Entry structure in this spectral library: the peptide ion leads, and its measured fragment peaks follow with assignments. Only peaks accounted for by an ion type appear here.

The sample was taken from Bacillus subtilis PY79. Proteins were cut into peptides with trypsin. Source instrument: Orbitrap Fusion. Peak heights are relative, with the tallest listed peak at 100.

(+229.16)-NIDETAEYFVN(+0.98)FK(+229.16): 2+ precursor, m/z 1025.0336
[120.0809, 4.1] = imm(F)
[136.0755, 4.3] = imm(Y)
[230.1705, 52.8] = intact tag
[316.2188, 10.5] = a1
[344.2138, 37.6] = b1
[376.2766, 25.2] = y1
[429.3033, 12.4] = a2
[457.2984, 11.6] = b2
[523.3457, 100.0] = y2
[572.3260, 47.1] = b3
[621.3465, 4.1] = y3-NH3
[638.3732, 29.6] = y3
[673.3743, 8.6] = a4
[701.3691, 24.5] = b4
[737.4419, 6.6] = y4
[774.4221, 7.6] = a5
[784.4064, 4.5] = b5-H2O
[802.4171, 21.8] = b5
[845.4597, 6.0] = a6
[855.4443, 4.3] = b6-H2O
[873.4542, 19.9] = b6
[884.5107, 4.6] = y5
[974.5021, 7.4] = a7
[1002.4972, 41.8] = b7
[1047.5742, 3.8] = y6
[1137.5657, 7.6] = a8
[1147.5485, 3.0] = b8-H2O
[1165.5608, 20.4] = b8
[1284.6362, 4.2] = a9
[1312.6310, 7.0] = b9
[1526.7240, 2.7] = b11
Estimated confidence: secure

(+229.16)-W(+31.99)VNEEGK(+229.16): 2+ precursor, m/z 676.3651
[230.1708, 100.0] = intact tag
[376.2768, 35.7] = y1
[420.2458, 21.0] = a1
[433.2982, 28.5] = y2
[448.2407, 45.5] = b1
[519.3146, 15.1] = a2
[547.3096, 11.0] = b2
[562.3416, 15.1] = y3
[661.3531, 20.5] = b3
[691.3844, 9.8] = y4
[762.4001, 9.6] = a4
[790.3959, 21.8] = b4
[805.4279, 21.5] = y5
[904.4952, 28.3] = y6
[919.4376, 19.9] = b5
[976.4641, 8.4] = b6
Estimated confidence: probable

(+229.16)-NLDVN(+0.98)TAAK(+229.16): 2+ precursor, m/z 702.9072
[230.1707, 100.0] = intact tag
[316.2188, 9.8] = a1
[344.2139, 38.1] = b1
[376.2765, 36.1] = y1
[429.3030, 15.3] = a2
[447.3139, 18.0] = y2
[457.2982, 14.1] = b2
[518.3512, 16.1] = y3
[572.3261, 79.6] = b3
[619.3992, 65.9] = y4
[671.3940, 20.9] = b4
[734.4260, 35.3] = y5
[786.4211, 55.7] = b5
[833.4947, 16.0] = y6
Estimated confidence: secure

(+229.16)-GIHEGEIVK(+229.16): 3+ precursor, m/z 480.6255
[102.0550, 11.2] = imm(E)
[110.0714, 52.8] = imm(H)
[169.0609, 3.0] = internal EG-H2O
[187.0715, 4.6] = internal EG
[230.1705, 41.4] = intact tag
[287.1923, 21.5] = b1
[372.2818, 38.6] = a2
[376.2766, 86.3] = y1
[400.2768, 97.2] = b2
[475.3455, 78.9] = y2
[509.3411, 53.3] = a3
[537.3365, 100.0] = b3
[588.4301, 26.4] = y3
[638.3846, 14.9] = a4
[666.3796, 46.8] = b4
[705.3891, 5.9] = b5-H2O
[717.4736, 6.8] = y4
[723.4013, 75.6] = b5
[774.4950, 22.2] = y5
[824.4495, 38.5] = a6
[834.4354, 6.6] = b6-H2O
[852.4448, 60.9] = b6
[903.5384, 5.8] = y6
Estimated confidence: secure

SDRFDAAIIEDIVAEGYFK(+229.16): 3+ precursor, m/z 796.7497
[102.0552, 6.3] = imm(E)
[120.0811, 23.5] = imm(F)
[136.0760, 21.7] = imm(Y)
[201.1240, 11.1] = internal DI-CO
[229.1190, 5.7] = internal DI
[230.1709, 49.2] = intact tag
[243.1347, 7.1] = internal IE
[358.1623, 17.4] = internal IED
[376.2770, 64.4] = y1
[523.3462, 39.0] = y2
[621.2641, 12.9] = b5
[686.4102, 14.9] = y3
[743.4318, 49.8] = y4
[763.3392, 47.2] = b7
[848.4275, 14.8] = a8
[854.4648, 6.6] = y5-H2O
[872.4741, 20.5] = y5
[876.4241, 73.4] = b8
[943.5123, 26.8] = y6
[989.5065, 14.2] = b9
[1042.5787, 8.6] = y7
[1118.5527, 9.3] = b10
[1233.5780, 100.0] = b11
[1346.6624, 7.4] = b12
Estimated confidence: secure